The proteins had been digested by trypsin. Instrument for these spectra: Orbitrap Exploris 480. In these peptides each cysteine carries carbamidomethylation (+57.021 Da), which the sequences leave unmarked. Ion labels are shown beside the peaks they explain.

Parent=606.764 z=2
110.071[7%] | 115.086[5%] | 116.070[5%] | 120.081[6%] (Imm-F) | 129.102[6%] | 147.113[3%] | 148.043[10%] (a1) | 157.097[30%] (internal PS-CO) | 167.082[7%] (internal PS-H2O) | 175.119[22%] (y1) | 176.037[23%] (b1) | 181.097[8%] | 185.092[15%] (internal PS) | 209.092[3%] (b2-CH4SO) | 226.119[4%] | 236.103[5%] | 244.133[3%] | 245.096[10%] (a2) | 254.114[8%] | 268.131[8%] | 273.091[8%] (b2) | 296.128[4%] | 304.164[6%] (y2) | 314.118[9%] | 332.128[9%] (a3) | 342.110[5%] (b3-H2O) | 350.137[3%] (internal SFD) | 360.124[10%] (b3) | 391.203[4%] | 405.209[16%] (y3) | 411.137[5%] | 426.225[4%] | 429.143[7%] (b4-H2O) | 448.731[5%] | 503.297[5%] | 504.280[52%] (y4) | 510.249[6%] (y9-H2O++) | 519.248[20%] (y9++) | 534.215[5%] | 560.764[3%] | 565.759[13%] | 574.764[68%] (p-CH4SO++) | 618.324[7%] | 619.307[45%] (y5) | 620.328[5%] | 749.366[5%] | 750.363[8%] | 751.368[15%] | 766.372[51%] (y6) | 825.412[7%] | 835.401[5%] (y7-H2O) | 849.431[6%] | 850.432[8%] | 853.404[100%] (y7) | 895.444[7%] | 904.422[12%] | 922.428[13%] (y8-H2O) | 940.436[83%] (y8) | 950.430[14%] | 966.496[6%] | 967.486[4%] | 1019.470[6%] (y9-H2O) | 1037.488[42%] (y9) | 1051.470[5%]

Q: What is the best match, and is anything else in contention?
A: [+27.9949]-M[+15.9949]PSSFDVTER - 0.90

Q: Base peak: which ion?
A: m/z 853.404 represents y7, namely the last 7 residues (SFDVTER), charge 1+.

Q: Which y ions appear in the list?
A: y1, y2, y3, y4, y5, y6, y7, y8 and y9.